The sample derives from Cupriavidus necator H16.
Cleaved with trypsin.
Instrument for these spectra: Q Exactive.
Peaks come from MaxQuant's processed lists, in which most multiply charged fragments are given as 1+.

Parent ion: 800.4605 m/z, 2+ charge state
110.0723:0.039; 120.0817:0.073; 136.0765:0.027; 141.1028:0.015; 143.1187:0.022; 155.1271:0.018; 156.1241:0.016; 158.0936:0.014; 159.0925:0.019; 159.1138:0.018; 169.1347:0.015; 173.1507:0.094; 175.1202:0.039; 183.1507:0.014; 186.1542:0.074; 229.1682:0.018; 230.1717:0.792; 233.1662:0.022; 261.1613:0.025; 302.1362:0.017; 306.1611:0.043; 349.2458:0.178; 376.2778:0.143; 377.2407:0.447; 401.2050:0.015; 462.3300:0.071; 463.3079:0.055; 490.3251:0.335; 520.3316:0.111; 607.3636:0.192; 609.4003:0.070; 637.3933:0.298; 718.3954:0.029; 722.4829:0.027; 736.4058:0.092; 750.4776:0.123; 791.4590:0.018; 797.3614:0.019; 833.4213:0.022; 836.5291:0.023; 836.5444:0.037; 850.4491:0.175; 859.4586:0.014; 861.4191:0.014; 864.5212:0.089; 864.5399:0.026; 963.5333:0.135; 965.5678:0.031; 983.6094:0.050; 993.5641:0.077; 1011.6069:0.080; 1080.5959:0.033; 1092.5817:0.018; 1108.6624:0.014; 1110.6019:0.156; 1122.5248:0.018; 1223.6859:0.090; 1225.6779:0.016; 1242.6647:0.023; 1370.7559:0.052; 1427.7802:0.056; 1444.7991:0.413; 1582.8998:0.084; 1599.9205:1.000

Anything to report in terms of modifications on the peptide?
Yes. To report: a TMT 6/10/11-plex tag on the N-terminus and a TMT 6/10/11-plex tag on K10.

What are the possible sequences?
1. (+229.16)-FLFLNESGSK(+229.16): 99%

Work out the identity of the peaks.
y1 at 376.2778, y2 at 463.3079, y3 at 520.3316, y4 at 607.3636, y5 at 736.4058, y6 at 850.4491, y7 at 963.5333, y8 at 1110.6019, y9 at 1223.6859, b1 at 377.2407, b2 at 490.3251, b3 at 637.3933, b4 at 750.4776, b5 at 864.5212, b6 at 993.5641, b7 at 1080.5959, y5-18 at 718.3954, y6-17 at 833.4213, a1 at 349.2458, a2 at 462.3300, a3 at 609.4003, a4 at 722.4829, a5 at 836.5291, a6 at 965.5678, p-18^2 at 791.4590, p at 1599.9205, int LF-28 at 233.1662, int LF at 261.1613, imm(F) at 120.0817, whole tag at 230.1717

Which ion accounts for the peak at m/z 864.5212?
The signal at m/z 864.5212 corresponds to b5, namely the first 5 residues (FLFLN), charge 1+.

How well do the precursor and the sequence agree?
The theoretical m/z is 800.4610, which gives an error of -0.6 ppm.